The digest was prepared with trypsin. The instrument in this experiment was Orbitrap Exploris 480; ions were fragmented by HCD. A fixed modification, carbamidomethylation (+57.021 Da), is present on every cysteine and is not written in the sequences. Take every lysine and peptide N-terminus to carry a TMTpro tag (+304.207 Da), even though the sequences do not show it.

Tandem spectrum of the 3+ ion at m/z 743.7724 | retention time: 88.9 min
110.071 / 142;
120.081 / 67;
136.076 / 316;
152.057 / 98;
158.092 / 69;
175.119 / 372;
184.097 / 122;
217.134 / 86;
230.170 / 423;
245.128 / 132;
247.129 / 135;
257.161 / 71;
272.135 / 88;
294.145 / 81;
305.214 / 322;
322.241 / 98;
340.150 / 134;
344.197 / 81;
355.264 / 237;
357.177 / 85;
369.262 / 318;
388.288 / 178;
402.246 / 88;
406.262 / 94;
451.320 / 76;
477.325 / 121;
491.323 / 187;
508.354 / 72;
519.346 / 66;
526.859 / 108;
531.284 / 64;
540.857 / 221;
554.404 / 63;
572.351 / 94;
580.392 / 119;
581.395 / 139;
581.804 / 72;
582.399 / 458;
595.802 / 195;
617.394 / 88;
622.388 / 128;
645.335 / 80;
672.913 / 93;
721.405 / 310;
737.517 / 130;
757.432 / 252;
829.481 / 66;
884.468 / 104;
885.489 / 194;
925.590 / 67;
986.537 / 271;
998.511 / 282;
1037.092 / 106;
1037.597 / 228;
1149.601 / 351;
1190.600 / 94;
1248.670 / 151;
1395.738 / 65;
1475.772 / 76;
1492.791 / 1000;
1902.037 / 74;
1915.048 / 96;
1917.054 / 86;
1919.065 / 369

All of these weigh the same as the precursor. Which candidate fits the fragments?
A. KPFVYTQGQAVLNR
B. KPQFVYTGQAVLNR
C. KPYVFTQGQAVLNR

A; KPFVYTQGQAVLNR. b and y ion matches: 17 for A, 9 for B and 13 for C.

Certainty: high, 99%
Explained peaks: y1 +R (175.119); y3 +LN (402.246); y5 +AV (572.351); y7 +GQ (757.432); y8 +Q (885.489); y9 +T (986.537); y10 +Y (1149.601); y11 +V (1248.670); y12 +F (1395.738); y13 +P (1492.791); b1 +K (737.517); b1^2 (369.262); b3^2 +PF (491.323); b4^2 +V (540.857); b5^2 +Y (622.388); b6^2 +T (672.913); b9^2 +QGQ (829.481); y1-17 (158.092); y2-17 (272.135); y13-17 (1475.772); PF-28 internal (217.134); PF internal (245.128); PFV internal (344.197); imm(F) (120.081); imm(Y) (136.076); cleaved tag (305.214)